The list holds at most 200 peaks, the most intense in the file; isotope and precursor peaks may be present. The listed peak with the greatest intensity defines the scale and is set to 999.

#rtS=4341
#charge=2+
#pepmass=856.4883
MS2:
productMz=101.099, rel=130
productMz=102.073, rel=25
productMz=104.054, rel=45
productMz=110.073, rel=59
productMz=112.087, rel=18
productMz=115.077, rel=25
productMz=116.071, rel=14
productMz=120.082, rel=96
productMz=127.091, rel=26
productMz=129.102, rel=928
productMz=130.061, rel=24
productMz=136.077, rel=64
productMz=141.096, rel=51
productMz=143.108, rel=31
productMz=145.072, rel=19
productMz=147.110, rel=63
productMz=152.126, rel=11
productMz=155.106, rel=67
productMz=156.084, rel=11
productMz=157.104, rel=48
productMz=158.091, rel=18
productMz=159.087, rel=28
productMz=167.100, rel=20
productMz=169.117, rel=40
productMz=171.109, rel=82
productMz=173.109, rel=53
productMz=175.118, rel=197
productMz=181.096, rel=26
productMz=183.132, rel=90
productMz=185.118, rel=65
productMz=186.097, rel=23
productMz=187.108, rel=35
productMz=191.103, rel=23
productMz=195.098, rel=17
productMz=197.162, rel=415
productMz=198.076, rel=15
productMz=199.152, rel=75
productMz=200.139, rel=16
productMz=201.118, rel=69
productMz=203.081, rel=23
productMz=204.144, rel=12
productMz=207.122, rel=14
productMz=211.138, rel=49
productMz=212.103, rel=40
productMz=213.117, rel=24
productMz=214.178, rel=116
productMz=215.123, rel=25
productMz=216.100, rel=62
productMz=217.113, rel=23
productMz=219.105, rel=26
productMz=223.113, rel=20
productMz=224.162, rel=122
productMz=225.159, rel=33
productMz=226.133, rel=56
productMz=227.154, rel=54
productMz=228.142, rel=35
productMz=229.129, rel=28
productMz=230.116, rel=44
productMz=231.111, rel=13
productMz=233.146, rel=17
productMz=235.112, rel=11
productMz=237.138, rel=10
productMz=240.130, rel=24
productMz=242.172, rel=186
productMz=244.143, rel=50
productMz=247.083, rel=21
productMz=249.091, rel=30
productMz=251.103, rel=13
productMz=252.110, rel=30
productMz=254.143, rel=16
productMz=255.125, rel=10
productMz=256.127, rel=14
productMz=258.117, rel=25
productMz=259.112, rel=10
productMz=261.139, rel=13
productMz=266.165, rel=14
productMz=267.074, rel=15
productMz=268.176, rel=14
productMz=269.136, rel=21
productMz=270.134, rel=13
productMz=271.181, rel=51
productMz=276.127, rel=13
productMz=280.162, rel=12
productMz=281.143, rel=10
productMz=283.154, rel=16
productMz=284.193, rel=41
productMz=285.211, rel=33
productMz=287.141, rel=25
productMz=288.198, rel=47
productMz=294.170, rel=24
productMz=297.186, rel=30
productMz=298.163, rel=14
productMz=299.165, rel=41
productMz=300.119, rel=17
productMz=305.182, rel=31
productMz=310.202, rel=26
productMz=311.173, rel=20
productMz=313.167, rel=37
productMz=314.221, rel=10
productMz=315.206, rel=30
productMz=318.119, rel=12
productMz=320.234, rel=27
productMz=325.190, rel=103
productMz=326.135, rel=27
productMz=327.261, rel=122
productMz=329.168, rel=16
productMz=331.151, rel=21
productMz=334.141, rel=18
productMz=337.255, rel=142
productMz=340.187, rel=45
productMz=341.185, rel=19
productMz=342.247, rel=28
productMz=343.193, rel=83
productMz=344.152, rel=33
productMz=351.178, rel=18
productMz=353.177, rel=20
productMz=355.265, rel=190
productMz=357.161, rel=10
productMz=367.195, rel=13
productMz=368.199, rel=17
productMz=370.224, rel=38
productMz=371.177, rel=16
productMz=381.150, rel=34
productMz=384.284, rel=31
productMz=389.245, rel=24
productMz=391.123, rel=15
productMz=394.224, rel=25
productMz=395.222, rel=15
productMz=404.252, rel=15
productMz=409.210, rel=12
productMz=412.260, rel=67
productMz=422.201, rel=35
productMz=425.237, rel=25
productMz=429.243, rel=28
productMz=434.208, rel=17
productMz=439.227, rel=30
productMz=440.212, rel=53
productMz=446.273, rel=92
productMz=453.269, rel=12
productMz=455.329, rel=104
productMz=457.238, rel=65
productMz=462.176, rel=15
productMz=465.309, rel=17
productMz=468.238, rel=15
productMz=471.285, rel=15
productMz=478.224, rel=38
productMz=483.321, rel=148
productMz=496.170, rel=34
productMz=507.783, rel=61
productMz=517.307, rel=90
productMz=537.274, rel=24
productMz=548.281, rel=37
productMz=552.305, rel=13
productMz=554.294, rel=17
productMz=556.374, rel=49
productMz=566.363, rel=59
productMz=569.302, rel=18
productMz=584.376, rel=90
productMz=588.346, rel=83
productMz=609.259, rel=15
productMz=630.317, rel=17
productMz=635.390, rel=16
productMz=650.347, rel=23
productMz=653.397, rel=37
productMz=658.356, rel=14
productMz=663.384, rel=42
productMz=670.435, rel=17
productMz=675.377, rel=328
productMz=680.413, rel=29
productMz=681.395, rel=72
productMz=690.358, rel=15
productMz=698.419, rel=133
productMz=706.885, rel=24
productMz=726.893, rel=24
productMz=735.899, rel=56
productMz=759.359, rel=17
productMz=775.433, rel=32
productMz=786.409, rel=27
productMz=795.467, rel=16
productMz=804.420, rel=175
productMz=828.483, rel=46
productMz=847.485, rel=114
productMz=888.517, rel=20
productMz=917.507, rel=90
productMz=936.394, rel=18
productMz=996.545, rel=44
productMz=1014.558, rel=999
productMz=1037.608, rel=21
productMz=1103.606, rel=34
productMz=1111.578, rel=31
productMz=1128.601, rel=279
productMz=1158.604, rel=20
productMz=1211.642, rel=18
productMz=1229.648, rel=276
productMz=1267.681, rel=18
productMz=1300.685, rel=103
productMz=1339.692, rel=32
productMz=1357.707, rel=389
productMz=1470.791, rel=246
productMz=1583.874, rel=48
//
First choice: KIIGATNPLESAAGTIR
Estimated probability: 0.99
Alternative assignments: -
Formula: C74H130N22O24
Theoretical neutral mass: 1710.9628 Da
Precursor mass error: -0.5 ppm
Share of listed intensity explained: 40%
Bond coverage: 14 of 16
Observed mass: 1710.962 Da
Stretches of unproven order: G14-I16
Interpreted peaks: 1014.558 y10; 1357.707 y14; 675.377 y7; 1128.601 y11; 1229.648 y12; 1470.791 y15; 175.118 y1; 804.420 y8; 337.255 b3-H2O; 698.419 b7; 847.485 prec-H2O(2+); 1300.685 y13; 446.273 y4; 917.507 y9; 517.307 y5; 584.376 b6; 588.346 y6; 681.395 b7-NH3; 216.100 int TN; 507.783 y10(2+); 566.363 b6-H2O; 735.899 y15(2+); 1583.874 y16; 340.187 int PLE; 996.545 y10-H2O; 212.103 int NP; 225.159 b2-NH3; 1339.692 y14-H2O; 1111.578 y11-NH3; 680.413 b7-H2O; 429.243 y4-NH3; 786.409 y8-H2O; 726.893 y15-H2O(2+); 1037.608 b10; 112.087 Imm-R-NH3; 158.091 y1-NH3; 1211.642 y12-H2O; 795.467 b8; 658.356 y7-NH3

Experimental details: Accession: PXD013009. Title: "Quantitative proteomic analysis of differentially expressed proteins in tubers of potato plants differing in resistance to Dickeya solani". The sample material stems from Solanum tuberosum. The sample: material: tuber tissue. The peptides come from proteins digested with trypsin. Instrument | Q Exactive.